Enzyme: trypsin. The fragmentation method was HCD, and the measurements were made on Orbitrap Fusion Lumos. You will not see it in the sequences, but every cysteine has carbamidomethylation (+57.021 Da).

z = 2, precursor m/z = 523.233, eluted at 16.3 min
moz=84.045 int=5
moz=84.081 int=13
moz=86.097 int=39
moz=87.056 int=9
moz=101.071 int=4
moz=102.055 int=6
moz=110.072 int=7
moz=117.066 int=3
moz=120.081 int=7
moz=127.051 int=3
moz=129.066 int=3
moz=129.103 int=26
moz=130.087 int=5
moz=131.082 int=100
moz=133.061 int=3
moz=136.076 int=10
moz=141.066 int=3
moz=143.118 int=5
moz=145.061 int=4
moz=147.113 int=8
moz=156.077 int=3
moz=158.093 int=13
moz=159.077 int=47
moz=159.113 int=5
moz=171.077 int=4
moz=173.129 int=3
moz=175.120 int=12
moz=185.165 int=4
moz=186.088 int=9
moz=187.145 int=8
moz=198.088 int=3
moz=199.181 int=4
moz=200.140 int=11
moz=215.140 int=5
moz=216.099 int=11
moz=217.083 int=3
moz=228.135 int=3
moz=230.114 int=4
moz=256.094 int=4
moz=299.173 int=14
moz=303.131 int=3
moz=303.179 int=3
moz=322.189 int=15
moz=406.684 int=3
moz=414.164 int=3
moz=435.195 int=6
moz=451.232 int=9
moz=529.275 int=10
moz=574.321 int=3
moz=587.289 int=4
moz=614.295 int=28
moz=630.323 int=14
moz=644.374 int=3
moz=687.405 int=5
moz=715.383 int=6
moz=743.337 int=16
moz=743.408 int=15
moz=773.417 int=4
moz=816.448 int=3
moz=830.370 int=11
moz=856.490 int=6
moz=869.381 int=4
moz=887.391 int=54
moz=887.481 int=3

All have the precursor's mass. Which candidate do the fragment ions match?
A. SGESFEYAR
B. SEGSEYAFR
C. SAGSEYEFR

Option C: SAGSEYEFR.

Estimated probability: 99%
Ion assignments:
| m/z | ion |
|---|---|
| 175.120 | y1+ |
| 322.189 | y2+ |
| 451.232 | y3+ |
| 614.295 | y4+ |
| 743.337 | y5+ |
| 830.370 | y6+ |
| 887.391 | y7+ |
| 159.077 | b2+ |
| 216.099 | b3+ |
| 303.131 | b4+ |
| 158.093 | y1-NH3+ |
| 406.684 | y6-H2O++ |
| 869.381 | y7-H2O+ |
| 435.195 | y7-H2O++ |
| 141.066 | b2-H2O+ |
| 198.088 | b3-H2O+ |
| 414.164 | b5-H2O+ |
| 131.082 | a2+ |
| 101.071 | internal AG-CO |
| 117.066 | internal GS-CO |
| 127.051 | internal GS-H2O |
| 129.066 | internal AG |
| 145.061 | internal GS |
| 217.083 | internal SE |
| 84.045 | Imm-E-H2O |
| 102.055 | Imm-E |
| 120.081 | Imm-F |
| 136.076 | Imm-Y |
Apparently also in the isolation window: TGAELNEAIK (2+), giving y1+ 147.113, b3+ 230.114, y5+ 574.321, y6+ 687.405, y7+ 816.448, y8+ 887.481